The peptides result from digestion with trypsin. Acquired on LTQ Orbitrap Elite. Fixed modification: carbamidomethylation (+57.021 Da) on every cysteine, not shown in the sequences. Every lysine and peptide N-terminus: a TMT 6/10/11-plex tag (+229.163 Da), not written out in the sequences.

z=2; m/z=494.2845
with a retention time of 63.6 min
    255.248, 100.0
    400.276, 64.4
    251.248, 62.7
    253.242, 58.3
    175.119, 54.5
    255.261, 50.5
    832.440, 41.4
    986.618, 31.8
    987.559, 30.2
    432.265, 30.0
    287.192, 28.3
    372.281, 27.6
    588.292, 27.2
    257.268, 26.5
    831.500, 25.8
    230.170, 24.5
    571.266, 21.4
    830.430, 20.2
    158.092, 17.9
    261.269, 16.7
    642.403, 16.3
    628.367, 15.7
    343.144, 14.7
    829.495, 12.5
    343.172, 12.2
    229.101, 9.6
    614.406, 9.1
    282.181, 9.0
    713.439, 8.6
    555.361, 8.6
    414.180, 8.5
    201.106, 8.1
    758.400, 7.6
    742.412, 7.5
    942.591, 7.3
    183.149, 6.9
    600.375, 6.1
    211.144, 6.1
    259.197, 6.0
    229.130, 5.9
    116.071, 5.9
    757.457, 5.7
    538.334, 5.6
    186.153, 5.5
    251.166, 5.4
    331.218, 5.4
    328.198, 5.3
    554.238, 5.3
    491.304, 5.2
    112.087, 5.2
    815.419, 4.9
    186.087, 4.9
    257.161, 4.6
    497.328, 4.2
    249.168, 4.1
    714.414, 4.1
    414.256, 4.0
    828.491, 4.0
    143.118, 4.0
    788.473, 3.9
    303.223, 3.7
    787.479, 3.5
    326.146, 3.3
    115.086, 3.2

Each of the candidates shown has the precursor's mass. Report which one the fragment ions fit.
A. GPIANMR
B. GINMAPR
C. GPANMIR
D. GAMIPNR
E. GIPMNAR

Option E. The matched b and y ions number 3 for A, 4 for B, 2 for C, 2 for D and 7 for E.

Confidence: high, 99%
Peaks accounted for:
- b2, 400.276
- y1, 175.119
- precursor, 987.559
- b1, 287.192
- a2, 372.281
- y5, 588.292
- tag ion, 230.170
- y5-NH3, 571.266
- y1-NH3, 158.092
- b4, 628.367
- internal PMN, 343.144
- y3-NH3, 343.172
- internal PMNA, 414.180
- b5, 742.412
- a4, 600.375
- a1, 259.197
- y2-NH3, 229.130
- imm. R-NH3, 112.087
- b3, 497.328
- a5, 714.414